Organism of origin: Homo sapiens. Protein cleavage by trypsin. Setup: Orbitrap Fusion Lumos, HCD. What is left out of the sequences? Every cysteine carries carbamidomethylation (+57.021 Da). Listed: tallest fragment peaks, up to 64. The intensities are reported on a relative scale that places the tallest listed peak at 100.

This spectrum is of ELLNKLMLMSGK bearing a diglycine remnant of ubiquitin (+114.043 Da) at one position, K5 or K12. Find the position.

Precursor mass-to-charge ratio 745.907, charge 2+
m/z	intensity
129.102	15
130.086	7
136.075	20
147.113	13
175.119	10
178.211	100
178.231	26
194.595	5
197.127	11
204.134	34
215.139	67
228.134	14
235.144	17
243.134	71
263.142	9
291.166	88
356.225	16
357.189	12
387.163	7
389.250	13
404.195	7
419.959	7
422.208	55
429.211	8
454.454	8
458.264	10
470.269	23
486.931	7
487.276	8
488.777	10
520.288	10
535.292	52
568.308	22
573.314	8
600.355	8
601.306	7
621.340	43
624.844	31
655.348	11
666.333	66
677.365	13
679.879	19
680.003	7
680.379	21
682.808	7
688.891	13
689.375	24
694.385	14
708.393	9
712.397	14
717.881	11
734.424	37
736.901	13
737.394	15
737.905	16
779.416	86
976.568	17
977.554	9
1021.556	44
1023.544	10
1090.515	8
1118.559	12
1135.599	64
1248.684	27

ELLNK[GG]LMLMSGK, with K5 as the site. y3 at 291.166, y6 at 666.333 and y7 at 779.416: consistent with K5, not with K12.

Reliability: secure, 99%
Ion assignments:
291.166	y3
779.416	y7
243.134	b2
215.139	a2
666.333	y6
1135.599	y9
422.208	y4
535.292	y5
1021.556	y8
204.134	y2
624.844	y10++
1248.684	y10
568.308	y9++
737.394	parent-NH3++
129.102	y1-H2O
712.397	b5
694.385	b5-H2O
228.134	int. LN
147.113	y1
736.901	parent-H2O++
357.189	int. NK[GG]
1118.559	y9-NH3
600.355	int. K[GG]LML
404.195	y4-H2O
130.086	y1-NH3